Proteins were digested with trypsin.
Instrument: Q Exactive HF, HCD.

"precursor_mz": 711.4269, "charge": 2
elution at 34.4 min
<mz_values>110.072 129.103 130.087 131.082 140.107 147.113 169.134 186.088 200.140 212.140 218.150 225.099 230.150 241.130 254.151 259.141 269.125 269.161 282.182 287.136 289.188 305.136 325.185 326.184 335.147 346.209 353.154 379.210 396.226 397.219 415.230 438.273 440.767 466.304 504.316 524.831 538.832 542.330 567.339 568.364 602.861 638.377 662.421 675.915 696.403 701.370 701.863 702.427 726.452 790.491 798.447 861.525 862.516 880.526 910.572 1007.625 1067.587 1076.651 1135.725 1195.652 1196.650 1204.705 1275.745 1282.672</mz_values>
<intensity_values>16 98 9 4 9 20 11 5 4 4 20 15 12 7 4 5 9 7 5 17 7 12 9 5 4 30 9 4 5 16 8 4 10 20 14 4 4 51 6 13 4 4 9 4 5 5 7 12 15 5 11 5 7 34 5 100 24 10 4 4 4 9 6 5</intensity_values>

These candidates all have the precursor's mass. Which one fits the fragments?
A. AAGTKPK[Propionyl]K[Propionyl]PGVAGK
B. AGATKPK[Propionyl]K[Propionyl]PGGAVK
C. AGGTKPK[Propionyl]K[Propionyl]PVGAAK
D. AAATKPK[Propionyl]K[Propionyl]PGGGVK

C - AGGTKPK[Propionyl]K[Propionyl]PVGAAK. b and y ions that find a matching peak: 4 for A, 4 for B, 25 for C and 4 for D.

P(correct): 90%
Peak annotations:
y9: 1007.625
y1-H2O: 129.103
y6: 542.330
b8: 880.526
y4: 346.209
y1: 147.113
y2: 218.150
internal-PK[Propionyl]K[Propionyl]: 466.304
b4: 287.136
b5-H2O: 397.219
y7: 726.452
y9^2+: 504.316
y10^2+: 568.364
internal-TK: 230.150
precursor-H2O^2+: 702.427
b8^2+: 440.767
b10: 1076.651
internal-PK[Propionyl]K[Propionyl]PV: 662.421
b4-H2O: 269.125
b12: 1204.705
y1-NH3: 130.087
internal-PVGA: 325.185
b5: 415.230
b8-H2O: 862.516
y3: 289.188
b13: 1275.745
b11^2+: 567.339
a4: 259.141
internal-PK[Propionyl]: 282.182
b7: 696.403
y8: 910.572
internal-PVGAA: 396.226
b3: 186.088
internal-K[Propionyl]PVG: 438.273
internal-PVG: 254.151
y10: 1135.725
b13^2+: 638.377
y2-H2O: 200.140
b12^2+: 602.861
b10^2+: 538.832
y13^2+: 675.915
internal-TK-H2O: 212.140